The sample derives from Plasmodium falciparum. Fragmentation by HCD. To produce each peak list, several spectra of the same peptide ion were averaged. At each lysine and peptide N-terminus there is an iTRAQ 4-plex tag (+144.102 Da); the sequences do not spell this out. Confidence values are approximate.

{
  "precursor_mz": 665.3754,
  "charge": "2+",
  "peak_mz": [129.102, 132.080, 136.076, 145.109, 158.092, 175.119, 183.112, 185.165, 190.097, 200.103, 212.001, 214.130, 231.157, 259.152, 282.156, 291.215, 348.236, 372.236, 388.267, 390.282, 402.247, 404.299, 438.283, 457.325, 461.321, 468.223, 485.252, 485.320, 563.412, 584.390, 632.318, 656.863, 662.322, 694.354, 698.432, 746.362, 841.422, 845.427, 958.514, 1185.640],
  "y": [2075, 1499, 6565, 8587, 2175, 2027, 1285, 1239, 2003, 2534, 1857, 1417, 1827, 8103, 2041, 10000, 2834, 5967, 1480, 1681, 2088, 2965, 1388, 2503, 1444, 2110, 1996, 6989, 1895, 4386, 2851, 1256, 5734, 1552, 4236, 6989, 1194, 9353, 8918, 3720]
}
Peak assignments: 175.119 (y1 +R), 485.252 (y3 +YF), 632.318 (y4 +F), 746.362 (y5 +N), 845.427 (y6 +V), 958.514 (y7 +L), 259.152 (b1 +N), 372.236 (b2 +I), 485.320 (b3 +L), 584.390 (b4 +V), 698.432 (b5 +N), 158.092 (y1-17), 468.223 (y3-17), 231.157 (a1), 457.325 (a3), 656.863 (precursor-17^2), 136.076 (imm. Y), 145.109 (whole tag)
Top candidate: NILVNFYFR
Est. probability: 0.99
Modifications: only the fixed ones; Formula: C62[13C]3H96N15[15N]O14; Intensity explained: 62%; Bonds covered: 7 of 8; Order not fixed by the main ion series: Y7-F8